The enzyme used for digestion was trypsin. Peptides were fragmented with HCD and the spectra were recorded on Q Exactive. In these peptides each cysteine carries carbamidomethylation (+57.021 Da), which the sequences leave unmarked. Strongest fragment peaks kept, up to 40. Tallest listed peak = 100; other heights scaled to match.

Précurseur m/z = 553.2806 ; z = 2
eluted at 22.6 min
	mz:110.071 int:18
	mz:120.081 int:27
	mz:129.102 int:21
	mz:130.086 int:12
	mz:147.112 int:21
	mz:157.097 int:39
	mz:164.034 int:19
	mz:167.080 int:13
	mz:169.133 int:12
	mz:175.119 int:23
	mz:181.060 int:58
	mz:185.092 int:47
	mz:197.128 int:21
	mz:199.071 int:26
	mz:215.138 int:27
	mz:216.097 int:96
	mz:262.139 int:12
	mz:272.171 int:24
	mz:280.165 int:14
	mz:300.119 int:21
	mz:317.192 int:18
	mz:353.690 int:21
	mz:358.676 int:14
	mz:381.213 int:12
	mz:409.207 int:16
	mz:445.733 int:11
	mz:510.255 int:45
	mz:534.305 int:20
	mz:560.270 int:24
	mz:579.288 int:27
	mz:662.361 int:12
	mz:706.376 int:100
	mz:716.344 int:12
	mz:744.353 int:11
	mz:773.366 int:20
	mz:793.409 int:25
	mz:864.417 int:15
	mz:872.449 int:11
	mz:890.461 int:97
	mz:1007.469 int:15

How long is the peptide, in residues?
10 amino acid residues.

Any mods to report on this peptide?
No modification to report.

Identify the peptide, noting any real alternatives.
SQPSPVTFDK
Conf.: 99%

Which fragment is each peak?
120.081 = imm(F); 129.102 = y1-H2O; 130.086 = y1-NH3; 147.112 = y1; 157.097 = int. PS-CO; 167.080 = int. PS-H2O; 169.133 = int. PV-CO; 185.092 = int. PS; 197.128 = int. PV; 199.071 = b2-NH3; 216.097 = b2; 262.139 = y2; 353.690 = y6++; 381.213 = int. PSPV; 409.207 = y3; 445.733 = y8++; 510.255 = y4; 560.270 = int. PVTFD; 706.376 = y6; 793.409 = y7; 872.449 = y8-H2O; 890.461 = y8